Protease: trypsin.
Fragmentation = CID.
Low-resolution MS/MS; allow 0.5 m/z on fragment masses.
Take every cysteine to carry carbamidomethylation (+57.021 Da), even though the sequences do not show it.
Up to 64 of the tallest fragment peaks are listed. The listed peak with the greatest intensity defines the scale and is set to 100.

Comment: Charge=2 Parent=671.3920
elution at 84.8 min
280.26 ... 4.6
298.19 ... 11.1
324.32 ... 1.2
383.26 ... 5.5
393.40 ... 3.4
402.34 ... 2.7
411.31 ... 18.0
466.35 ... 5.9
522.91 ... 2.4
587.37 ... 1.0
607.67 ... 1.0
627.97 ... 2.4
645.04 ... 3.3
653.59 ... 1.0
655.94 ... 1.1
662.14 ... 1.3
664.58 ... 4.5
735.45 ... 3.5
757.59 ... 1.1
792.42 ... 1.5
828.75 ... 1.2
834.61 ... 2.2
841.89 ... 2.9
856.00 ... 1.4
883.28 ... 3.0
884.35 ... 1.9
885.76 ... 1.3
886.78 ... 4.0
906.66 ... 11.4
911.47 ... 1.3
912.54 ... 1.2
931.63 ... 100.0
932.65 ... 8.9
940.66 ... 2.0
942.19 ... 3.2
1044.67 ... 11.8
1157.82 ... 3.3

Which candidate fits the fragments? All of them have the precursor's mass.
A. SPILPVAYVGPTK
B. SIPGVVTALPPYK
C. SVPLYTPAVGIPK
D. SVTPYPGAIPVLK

A, peptide SPILPVAYVGPTK.

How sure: confident, 99%
Interpreted peaks: 280.26 b3-H2O; 298.19 b3; 383.26 a4; 393.40 b4-H2O; 402.34 y4; 411.31 b4; 466.35 y9++; 522.91 y10++; 627.97 y12++; 664.58 y6; 735.45 y7; 834.61 y8; 931.63 y9; 932.65 y9 isotope; 940.66 b9; 1044.67 y10; 1157.82 y11